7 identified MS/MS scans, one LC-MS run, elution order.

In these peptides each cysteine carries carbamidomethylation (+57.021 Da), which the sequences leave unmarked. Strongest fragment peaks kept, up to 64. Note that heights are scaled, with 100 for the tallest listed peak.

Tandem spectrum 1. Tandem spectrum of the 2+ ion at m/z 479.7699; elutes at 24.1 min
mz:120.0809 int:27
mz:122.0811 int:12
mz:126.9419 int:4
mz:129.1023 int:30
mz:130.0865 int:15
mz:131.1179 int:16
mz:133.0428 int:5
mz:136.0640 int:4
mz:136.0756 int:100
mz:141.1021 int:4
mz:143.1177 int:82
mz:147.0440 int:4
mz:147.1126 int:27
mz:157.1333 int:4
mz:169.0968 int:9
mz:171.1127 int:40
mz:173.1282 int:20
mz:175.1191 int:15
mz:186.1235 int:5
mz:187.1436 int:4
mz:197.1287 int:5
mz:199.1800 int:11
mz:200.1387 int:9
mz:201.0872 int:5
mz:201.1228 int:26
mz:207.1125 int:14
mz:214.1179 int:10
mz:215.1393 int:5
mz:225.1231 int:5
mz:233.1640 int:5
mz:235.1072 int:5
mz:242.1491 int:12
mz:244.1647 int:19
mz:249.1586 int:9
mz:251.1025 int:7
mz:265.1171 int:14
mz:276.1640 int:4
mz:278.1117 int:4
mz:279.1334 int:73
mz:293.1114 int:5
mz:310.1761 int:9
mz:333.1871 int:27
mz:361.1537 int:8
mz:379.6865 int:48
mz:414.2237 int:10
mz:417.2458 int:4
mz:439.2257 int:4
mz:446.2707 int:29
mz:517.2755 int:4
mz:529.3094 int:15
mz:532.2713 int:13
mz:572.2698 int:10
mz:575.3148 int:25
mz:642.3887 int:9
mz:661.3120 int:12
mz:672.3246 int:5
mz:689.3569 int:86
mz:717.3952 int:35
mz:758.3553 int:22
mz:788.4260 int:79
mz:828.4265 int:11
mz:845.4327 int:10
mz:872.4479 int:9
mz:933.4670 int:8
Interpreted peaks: 175.12 = y1; 276.16 = y2; 333.19 = y3; 446.27 = y4; 575.31 = y5; 689.36 = y6; 788.43 = y7; 171.11 = b2; 672.32 = y6-NH3; 143.12 = a2
First choice: GIVNELGTR 99%

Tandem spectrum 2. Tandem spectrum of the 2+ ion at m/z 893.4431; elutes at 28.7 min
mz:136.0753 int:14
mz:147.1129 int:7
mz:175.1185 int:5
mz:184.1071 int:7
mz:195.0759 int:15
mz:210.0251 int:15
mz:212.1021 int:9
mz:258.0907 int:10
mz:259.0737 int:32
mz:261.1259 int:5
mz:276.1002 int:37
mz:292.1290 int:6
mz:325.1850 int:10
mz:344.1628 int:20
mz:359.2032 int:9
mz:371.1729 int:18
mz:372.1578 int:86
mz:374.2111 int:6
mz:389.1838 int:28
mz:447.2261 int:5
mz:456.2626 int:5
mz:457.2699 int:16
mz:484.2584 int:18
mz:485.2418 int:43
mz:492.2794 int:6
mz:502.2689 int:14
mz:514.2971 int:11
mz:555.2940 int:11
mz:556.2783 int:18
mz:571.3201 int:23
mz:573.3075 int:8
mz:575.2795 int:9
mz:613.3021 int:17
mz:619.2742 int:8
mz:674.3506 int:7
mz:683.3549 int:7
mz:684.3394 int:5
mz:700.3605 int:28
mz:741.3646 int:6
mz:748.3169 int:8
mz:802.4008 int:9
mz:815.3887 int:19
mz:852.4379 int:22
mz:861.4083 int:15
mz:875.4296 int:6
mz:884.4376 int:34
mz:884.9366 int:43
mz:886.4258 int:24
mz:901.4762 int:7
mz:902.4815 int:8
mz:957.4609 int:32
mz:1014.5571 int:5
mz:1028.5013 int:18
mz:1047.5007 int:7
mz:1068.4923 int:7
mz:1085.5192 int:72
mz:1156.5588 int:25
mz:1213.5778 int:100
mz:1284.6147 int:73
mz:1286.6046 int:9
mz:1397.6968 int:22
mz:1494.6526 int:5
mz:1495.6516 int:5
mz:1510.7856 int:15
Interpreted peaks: 147.11 = y1; 514.30 = y5; 571.32 = y6; 700.36 = y7; 815.39 = y8; 886.43 = y9; 957.46 = y10; 1028.50 = y11; 1085.52 = y12; 1156.56 = y13; 1213.58 = y14; 1284.61 = y15; 1397.70 = y16; 1510.79 = y17; 276.10 = b2; 389.18 = b3; 502.27 = b4; 573.31 = b5; 1068.49 = y12-NH3; 212.10 = b2-CH4SO; 258.09 = b2-H2O; 259.07 = b2-NH3; 325.19 = b3-CH4SO; 371.17 = b3-H2O; 372.16 = b3-NH3; 484.26 = b4-H2O; 485.24 = b4-NH3; 555.29 = b5-H2O; 556.28 = b5-NH3; 613.30 = b6-NH3; 683.35 = b7-H2O; 684.34 = b7-NH3; 741.36 = b8-NH3; 884.44 = prec-H2O++; 884.94 = prec-NH3++; 261.13 = internal-M[Oxidation]L; 374.21 = internal-M[Oxidation]LL
First choice: QM[Oxidation]LLAGAGAAADEGGPNVK 99%

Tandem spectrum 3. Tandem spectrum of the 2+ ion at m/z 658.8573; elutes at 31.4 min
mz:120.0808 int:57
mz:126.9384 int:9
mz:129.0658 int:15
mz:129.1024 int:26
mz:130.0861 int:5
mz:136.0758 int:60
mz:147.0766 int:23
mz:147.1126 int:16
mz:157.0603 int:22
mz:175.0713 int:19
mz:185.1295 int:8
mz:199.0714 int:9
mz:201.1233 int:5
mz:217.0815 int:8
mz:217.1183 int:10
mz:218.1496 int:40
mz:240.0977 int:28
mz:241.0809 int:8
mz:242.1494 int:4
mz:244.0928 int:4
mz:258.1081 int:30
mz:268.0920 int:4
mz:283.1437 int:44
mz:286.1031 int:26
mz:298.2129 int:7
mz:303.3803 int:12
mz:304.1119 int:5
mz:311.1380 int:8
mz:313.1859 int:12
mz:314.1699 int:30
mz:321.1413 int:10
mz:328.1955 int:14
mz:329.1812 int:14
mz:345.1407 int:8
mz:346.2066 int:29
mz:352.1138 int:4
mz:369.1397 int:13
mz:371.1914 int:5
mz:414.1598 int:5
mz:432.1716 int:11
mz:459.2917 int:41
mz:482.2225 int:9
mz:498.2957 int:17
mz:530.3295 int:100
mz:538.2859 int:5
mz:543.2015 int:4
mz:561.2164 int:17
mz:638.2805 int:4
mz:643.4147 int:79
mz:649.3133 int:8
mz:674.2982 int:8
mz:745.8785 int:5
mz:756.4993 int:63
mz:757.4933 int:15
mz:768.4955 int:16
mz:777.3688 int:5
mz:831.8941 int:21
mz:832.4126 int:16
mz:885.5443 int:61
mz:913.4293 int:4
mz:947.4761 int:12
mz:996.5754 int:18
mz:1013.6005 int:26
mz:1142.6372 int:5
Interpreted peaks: 147.11 = y1; 218.15 = y2; 346.21 = y3; 459.29 = y4; 530.33 = y5; 643.41 = y6; 756.50 = y7; 885.54 = y8; 1013.60 = y9; 1142.64 = y10; 175.07 = b2; 304.11 = b3; 432.17 = b4; 561.22 = b5; 674.30 = b6; 129.10 = y1-H2O; 130.09 = y1-NH3; 201.12 = y2-NH3; 328.20 = y3-H2O; 329.18 = y3-NH3; 996.58 = y9-NH3; 498.30 = y9-H2O++; 157.06 = b2-H2O; 286.10 = b3-H2O; 414.16 = b4-H2O; 543.20 = b5-H2O; 147.08 = a2; 185.13 = internal-IA; 199.07 = internal-SE-H2O; 217.08 = internal-SE; 240.10 = internal-EQ-H2O; 242.15 = internal-LQ; 258.11 = internal-EQ; 298.21 = internal-LIA; 313.19 = internal-ALQ; 345.14 = internal-SEQ; 371.19 = internal-QEL
First choice: SSEQELIALQAK 99%

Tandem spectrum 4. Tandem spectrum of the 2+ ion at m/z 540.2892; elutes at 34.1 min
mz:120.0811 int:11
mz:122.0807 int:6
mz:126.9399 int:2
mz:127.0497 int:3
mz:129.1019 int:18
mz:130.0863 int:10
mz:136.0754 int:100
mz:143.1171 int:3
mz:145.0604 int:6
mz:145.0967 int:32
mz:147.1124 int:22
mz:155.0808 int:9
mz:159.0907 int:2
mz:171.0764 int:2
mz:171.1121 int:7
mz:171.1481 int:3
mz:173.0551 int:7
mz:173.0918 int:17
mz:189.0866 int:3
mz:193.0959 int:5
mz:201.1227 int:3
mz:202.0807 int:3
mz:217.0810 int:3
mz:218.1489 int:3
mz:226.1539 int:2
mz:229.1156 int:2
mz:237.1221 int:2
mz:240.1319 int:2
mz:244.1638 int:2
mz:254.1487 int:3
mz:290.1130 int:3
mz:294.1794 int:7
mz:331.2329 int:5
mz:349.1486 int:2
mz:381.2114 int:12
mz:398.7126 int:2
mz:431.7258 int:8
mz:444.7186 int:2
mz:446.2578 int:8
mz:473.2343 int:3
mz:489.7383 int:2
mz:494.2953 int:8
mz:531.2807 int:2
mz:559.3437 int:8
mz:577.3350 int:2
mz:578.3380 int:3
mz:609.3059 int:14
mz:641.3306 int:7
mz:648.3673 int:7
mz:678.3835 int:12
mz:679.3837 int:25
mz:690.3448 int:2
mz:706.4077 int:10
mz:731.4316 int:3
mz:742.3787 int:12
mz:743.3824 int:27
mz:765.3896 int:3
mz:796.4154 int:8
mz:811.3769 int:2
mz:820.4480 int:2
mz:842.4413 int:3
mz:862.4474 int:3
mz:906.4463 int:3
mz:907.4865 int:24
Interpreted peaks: 147.11 = y1; 218.15 = y2; 331.23 = y3; 446.26 = y4; 559.34 = y5; 706.41 = y6; 820.45 = y7; 907.49 = y8; 173.09 = b2; 129.10 = y1-H2O; 130.09 = y1-NH3; 201.12 = y2-NH3; 155.08 = b2-H2O; 145.10 = a2; 531.28 = prec-H2O++; 349.15 = internal-SNF; 120.08 = imm. F
First choice: TASNFIDLAK 99%

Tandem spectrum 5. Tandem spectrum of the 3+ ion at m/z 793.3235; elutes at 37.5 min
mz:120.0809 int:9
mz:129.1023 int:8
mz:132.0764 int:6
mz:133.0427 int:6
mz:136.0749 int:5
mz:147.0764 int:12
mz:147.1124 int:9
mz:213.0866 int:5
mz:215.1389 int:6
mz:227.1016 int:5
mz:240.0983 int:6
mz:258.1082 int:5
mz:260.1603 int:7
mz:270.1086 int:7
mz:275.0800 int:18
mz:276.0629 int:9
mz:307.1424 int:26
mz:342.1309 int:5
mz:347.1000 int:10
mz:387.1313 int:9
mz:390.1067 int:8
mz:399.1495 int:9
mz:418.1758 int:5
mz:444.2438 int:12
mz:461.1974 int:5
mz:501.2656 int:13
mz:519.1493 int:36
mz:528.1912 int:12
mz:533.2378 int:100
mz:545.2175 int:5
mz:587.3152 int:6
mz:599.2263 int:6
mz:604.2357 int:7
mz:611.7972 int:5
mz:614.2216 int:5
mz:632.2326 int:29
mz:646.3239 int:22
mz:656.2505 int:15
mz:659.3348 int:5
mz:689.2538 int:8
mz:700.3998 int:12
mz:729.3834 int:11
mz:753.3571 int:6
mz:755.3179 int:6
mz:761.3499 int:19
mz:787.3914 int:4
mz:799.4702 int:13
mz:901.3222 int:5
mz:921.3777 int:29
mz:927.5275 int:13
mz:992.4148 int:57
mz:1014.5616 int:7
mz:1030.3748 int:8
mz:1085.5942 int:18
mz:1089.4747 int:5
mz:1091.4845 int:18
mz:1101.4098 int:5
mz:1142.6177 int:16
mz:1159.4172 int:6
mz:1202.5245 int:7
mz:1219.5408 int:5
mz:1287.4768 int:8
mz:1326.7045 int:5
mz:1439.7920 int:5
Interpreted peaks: 147.11 = y1; 307.14 = y2; 533.24 = y4; 646.32 = y5; 761.35 = y6; 921.38 = y7; 461.20 = y7++; 992.41 = y8; 1091.48 = y9; 1219.54 = y10; 275.08 = b2; 390.11 = b3; 519.15 = b4; 632.23 = b5; 689.25 = b6; 1030.37 = b9; 1159.42 = b10; 1287.48 = b11; 129.10 = y1-H2O; 418.18 = y3-H2O; 1202.52 = y10-NH3; 614.22 = b5-H2O; 604.24 = a5; 213.09 = internal-PD; 227.10 = internal-PE; 240.10 = internal-EQ-H2O; 258.11 = internal-EQ; 270.11 = internal-GPD; 276.06 = internal-CD; 342.13 = internal-PDE; 347.10 = internal-ACD; 387.13 = internal-PEC; 399.15 = internal-GPDE; 599.23 = internal-PDEEQ; 133.04 = imm. C(cam)
First choice: NCDEIGPDEEQVACDLPECK 99%

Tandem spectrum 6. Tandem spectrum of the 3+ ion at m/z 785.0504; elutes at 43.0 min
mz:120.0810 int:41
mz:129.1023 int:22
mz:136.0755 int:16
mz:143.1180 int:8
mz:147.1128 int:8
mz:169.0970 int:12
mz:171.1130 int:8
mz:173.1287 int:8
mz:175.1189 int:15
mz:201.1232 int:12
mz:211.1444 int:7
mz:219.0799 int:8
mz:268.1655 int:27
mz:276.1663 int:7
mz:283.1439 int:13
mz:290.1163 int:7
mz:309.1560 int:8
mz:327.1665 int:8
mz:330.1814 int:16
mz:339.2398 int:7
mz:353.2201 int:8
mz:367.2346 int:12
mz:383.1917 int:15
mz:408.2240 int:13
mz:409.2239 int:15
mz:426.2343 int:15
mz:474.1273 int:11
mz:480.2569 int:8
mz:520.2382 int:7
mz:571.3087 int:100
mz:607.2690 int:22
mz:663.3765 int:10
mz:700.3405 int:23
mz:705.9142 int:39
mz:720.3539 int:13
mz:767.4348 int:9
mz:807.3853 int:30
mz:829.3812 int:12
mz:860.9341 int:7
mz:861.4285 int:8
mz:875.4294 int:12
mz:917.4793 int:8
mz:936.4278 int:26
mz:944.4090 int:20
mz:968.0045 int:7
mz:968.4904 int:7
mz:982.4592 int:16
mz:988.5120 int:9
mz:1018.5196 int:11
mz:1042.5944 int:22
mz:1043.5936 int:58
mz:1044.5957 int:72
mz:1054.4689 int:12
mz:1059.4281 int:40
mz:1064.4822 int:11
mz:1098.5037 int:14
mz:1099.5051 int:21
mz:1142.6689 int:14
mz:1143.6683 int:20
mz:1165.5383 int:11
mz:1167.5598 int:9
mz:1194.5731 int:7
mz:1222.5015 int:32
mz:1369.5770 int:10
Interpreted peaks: 175.12 = y1; 276.17 = y2; 520.24 = y4; 607.27 = y5; 720.35 = y6; 807.39 = y7; 936.43 = y8; 1064.48 = y9; 1165.54 = y10; 875.43 = b8; 988.51 = b9
First choice: AKAM[Oxidation]LESQLAETQESLSDETR 90%

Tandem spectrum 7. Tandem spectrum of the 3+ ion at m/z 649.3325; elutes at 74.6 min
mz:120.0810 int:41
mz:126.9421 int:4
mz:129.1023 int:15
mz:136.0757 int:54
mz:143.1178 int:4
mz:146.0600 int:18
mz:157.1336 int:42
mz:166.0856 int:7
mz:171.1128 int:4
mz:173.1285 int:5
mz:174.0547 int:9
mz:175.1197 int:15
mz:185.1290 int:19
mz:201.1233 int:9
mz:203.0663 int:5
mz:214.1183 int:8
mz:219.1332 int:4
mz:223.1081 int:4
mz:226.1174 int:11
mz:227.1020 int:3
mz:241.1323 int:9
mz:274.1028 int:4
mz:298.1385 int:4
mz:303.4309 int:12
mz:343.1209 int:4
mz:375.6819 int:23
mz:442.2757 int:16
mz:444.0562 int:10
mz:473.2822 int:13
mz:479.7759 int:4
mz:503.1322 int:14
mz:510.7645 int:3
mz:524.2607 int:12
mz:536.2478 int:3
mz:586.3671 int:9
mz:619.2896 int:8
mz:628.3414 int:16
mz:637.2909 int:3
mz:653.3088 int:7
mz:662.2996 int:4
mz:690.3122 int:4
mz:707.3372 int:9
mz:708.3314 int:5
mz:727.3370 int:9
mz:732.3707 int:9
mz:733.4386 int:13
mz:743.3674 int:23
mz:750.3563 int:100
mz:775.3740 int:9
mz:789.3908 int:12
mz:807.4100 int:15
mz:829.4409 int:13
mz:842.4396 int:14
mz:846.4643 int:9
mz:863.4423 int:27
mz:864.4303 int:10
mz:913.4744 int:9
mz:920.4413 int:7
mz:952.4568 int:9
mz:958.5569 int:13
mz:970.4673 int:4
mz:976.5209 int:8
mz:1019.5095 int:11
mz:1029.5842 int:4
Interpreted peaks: 175.12 = y1; 524.26 = y3; 653.31 = y4; 750.36 = y5; 375.68 = y5++; 863.44 = y6; 976.52 = y7; 171.11 = b2; 536.25 = b5; 637.29 = b6; 807.41 = b8; 970.47 = b9; 619.29 = b6-H2O; 732.37 = b7-H2O; 789.39 = b8-H2O; 952.46 = b9-H2O; 143.12 = a2; 227.10 = internal-PE; 120.08 = imm. F; 136.08 = imm. Y
First choice: VAM[Oxidation]FATIGYILPEYWR 99%

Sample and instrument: Protein cleavage by trypsin. Peptides were fragmented with HCD.